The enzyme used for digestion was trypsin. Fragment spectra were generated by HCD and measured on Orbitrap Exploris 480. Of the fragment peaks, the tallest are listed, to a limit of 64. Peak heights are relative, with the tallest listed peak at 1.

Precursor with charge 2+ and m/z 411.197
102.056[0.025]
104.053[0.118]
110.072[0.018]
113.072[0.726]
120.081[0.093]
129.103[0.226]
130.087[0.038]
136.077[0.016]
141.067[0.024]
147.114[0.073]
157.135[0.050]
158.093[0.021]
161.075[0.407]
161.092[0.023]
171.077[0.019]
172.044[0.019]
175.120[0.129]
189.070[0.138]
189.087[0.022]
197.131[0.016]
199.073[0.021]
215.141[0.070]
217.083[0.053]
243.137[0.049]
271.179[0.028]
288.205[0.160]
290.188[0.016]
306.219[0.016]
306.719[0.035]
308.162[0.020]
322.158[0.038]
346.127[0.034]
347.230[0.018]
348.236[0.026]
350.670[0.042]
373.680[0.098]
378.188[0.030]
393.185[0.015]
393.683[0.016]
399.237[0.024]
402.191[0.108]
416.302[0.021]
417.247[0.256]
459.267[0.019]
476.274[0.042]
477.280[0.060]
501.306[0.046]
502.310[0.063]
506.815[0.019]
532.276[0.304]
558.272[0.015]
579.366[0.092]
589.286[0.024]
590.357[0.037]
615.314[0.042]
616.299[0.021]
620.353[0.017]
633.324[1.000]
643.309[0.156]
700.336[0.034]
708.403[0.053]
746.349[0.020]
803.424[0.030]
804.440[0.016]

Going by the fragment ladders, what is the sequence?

Precursor: m/z 411.197; charge: 2+; neutral mass: 820.379 Da.

y ions read from the C-terminal end; the starting point is water plus a proton (19.018):
y1 175.120: +156.102 = R
y2 288.205: +113.085 = L/I
y3 417.247: +129.042 = E
y4 532.276: +115.029 = D
y5 633.324: +101.048 = T
The whole peptide (MH+) lies 188.06 above the last y ion, matching a gap that may be G + M, or S + T (this step gives no order)

So far the sequence reads <188.06>TDELR, with masses in place of the unread parts. Any L could be I.

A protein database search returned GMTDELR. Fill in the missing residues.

GM weighs 188.062, for the gap of 188.06.
The whole peptide comes to 820.375 Da, against 820.379 measured.

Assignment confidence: firm
Peaks accounted for: E immonium at 102.056 | M immonium at 104.053 | y1-NH3 at 158.093 | a2 at 161.075 | y1 at 175.120 | b2 at 189.070 | internal TD-CO at 189.087 | internal TD-H2O at 199.073 | internal EL-CO at 215.141 | internal TD at 217.083 | internal EL at 243.137 | y2-NH3 at 271.179 | y2 at 288.205 | y5-H2O^2 at 308.162 | internal TDE at 346.127 | y6-H2O^2 at 373.680 | y3-H2O at 399.237 | prec-H2O^2 at 402.191 | y3 at 417.247 | y4 at 532.276 | y5-H2O at 615.314 | y5-NH3 at 616.299 | y5 at 633.324 | y6-H2O at 746.349